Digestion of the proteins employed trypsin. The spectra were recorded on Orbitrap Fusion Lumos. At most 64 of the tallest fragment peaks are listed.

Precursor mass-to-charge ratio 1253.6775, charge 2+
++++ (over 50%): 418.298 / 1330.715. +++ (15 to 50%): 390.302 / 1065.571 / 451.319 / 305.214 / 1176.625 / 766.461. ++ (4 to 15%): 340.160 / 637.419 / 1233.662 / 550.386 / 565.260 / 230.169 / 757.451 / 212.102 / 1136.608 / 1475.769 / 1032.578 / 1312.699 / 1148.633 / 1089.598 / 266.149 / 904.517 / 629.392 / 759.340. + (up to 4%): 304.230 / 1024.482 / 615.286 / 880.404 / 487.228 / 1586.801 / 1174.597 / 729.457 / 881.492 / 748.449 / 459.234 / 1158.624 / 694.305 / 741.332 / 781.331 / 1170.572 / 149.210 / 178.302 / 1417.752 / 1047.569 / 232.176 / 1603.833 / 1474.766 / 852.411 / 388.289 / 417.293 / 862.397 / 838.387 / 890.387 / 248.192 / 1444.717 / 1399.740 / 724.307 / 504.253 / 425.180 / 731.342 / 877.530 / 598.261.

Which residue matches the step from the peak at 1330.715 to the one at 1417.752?
Between the peaks lies a gap of 87.037, matching serine (S), for which the residue mass is 87.032.

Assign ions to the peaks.
418.298 b1, 1330.715 y10, 390.302 a1, 1065.571 y7, 451.319 y1, 305.214 whole tag, 1176.625 b8, 766.461 y4, 340.160 int. PNQ, 637.419 y3, 1233.662 y9, 550.386 y2, 565.260 int. PPAPSD, 757.451 b4, 212.102 int. PN, 1136.608 y8, 1032.578 b6, 1312.699 y10-H2O, 1148.633 a8, 1089.598 b7, 266.149 int. PPA, 904.517 b5, 629.392 b3, 615.286 int. PNQFQ, 487.228 int. PNQF, 729.457 a4, 881.492 y5, 748.449 y4-H2O, 1158.624 b8-H2O, 1417.752 y11, 1047.569 y7-H2O, 1474.766 y12, 1399.740 y11-H2O

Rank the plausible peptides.
(tmtpro)-IPNQFQGSPPAPSDESVK(tmtpro) (0.99)

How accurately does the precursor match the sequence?
Theoretical m/z = 1253.6753, thus error = +1.8 ppm.

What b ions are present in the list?
b1, b3, b4, b5, b6, b7 and b8.